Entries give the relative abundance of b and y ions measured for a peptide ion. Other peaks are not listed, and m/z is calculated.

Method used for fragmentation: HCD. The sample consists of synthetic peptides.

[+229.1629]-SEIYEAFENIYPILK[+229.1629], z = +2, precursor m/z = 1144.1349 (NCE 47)
446.245 / 100 (b2); 559.329 / 40 (b3); 317.202 / 31 (b1); 376.276 / 29 (y1); 851.435 / 28 (b5); 722.392 / 21 (b4)
489.360 / 18 (y2); 922.472 / 16 (b6); 699.497 / 10 (y4); 1069.540 / 4 (b7); 602.444 / 3 (y3); 1198.583 / 3 (b8)
862.560 / 2 (y5); 1312.626 / 2 (b9)

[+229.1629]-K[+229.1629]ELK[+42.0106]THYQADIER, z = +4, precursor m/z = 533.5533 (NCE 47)
175.119 / 100 (y1); 500.334 / 80 (b4^2+); 417.246 / 59 (y3); 358.739 / 53 (b2^2+); 550.858 / 34 (b5^2+); 415.281 / 31 (b3^2+)
603.310 / 27 (y5); 894.432 / 16 (y7); 304.162 / 14 (y2); 532.273 / 14 (y4); 731.368 / 14 (y6); 619.387 / 10 (b6^2+)
413.260 / 9 (b6^3+); 716.471 / 8 (b2); 294.218 / 6 (b1^2+); 587.428 / 5 (b1); 367.574 / 4 (b5^3+); 999.660 / 4 (b4)
516.249 / 3 (y8^2+); 829.555 / 3 (b3); 1100.708 / 3 (b5); 467.615 / 2 (b7^3+); 510.301 / 2 (b8^3+); 1031.490 / 2 (y8)

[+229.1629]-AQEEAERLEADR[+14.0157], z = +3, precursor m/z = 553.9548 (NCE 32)
189.135 / 100 (y1); 487.257 / 51 (y8^2+); 736.365 / 42 (b11^2+); 551.778 / 29 (y9^2+); 687.351 / 28 (b4); 558.308 / 27 (b3)
387.217 / 21 (y6^2+); 375.199 / 20 (y3); 617.325 / 19 (y5); 504.241 / 17 (y4); 522.270 / 15 (b7^2+); 429.266 / 12 (b2)
643.333 / 12 (b9^2+); 301.207 / 9 (b1); 758.388 / 9 (b5); 887.431 / 6 (b6); 680.329 / 5 (y11^2+); 304.162 / 3 (y2)
678.852 / 3 (b10^2+); 309.166 / 2 (y5^2+); 451.738 / 1 (y7^2+)

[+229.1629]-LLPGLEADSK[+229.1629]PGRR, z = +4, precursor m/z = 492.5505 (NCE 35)
610.413 / 100 (b4); 456.338 / 82 (b2); 558.328 / 54 (y8^2+); 310.533 / 53 (y6^3+); 622.849 / 46 (y9^2+); 465.296 / 42 (y6^2+)
343.254 / 35 (b1); 175.119 / 30 (y1); 723.497 / 26 (b5); 372.554 / 25 (y8^3+); 522.809 / 23 (y7^2+); 485.294 / 18 (y4)
504.621 / 18 (y12^3+); 415.568 / 16 (y9^3+); 707.902 / 16 (y11^2+); 243.151 / 12 (y4^2+); 453.263 / 12 (y10^3+); 756.428 / 11 (y12^2+)
679.391 / 7 (y10^2+); 852.539 / 7 (b6); 1038.603 / 7 (b8); 421.780 / 5 (y5^2+); 598.361 / 5 (b13^3+); 281.522 / 2 (y5^3+)
348.875 / 2 (y7^3+); 388.242 / 2 (y3); 542.316 / 2 (y13^3+)

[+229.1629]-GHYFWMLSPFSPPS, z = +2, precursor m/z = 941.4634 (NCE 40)
300.155 / 100 (y3); 203.103 / 88 (y2); 734.382 / 52 (b4); 587.314 / 42 (b3); 424.251 / 35 (b2); 920.462 / 28 (b5)
1051.502 / 21 (b6); 287.192 / 9 (b1); 1164.586 / 5 (b7); 387.187 / 4 (y4); 1251.618 / 3 (b8)

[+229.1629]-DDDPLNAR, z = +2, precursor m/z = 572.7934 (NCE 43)
570.336 / 100 (y5); 575.251 / 76 (b3); 175.119 / 31 (y1); 460.224 / 25 (b2); 345.197 / 12 (b1); 672.304 / 9 (b4)
246.156 / 7 (y2); 360.199 / 4 (y3); 785.388 / 4 (b5); 685.363 / 3 (y6); 800.390 / 2 (y7); 899.431 / 2 (b6)
473.283 / 1 (y4); 970.468 / 1 (b7)